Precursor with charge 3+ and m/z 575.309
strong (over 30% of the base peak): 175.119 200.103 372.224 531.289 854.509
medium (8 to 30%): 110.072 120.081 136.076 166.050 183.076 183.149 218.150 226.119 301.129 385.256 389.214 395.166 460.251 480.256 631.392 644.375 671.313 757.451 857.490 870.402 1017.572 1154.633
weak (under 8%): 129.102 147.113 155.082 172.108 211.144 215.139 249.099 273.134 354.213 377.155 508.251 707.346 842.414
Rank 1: AQLEQHYPLLAAVDR 99%
Modifications: none
Monoisotopic mass: 1722.9053 Da
Explained intensity: 65%
Cleavages seen: 10 of 14
Residues whose order the peaks leave open: A1-Q2, L3-Q5, V13-D14
Fragment annotation: y1 = 175.12, y3 = 389.21, y4 = 460.25, y5 = 531.29, y6 = 644.38, y7 = 757.45, y8 = 854.51, y9 = 1017.57, y10 = 1154.63, b2 = 200.10, b6 = 707.35, b7 = 870.40, b2-NH3 = 183.08, a2 = 172.11, a7 = 842.41, internal-PL-CO = 183.15, internal-PL = 211.14, internal-HY-CO = 273.13, internal-HY = 301.13, internal-EQH-H2O = 377.16, internal-EQH = 395.17, internal-LEQH = 508.25, Imm-H = 110.07, Imm-Y = 136.08

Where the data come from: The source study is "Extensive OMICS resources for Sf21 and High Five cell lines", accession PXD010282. The study's record names Spodoptera frugiperda and Trichoplusia ni. Conditions of this sample: strain: Sf21; material: cells; extract: tryptic peptides, high pH reversed-phase prefractionated; method: MaxQuant Andromeda peak list, HCD FTMS. Proteins were proteolysed with trypsin. Fragments with a clear isotope pattern were recalculated as singly charged ions.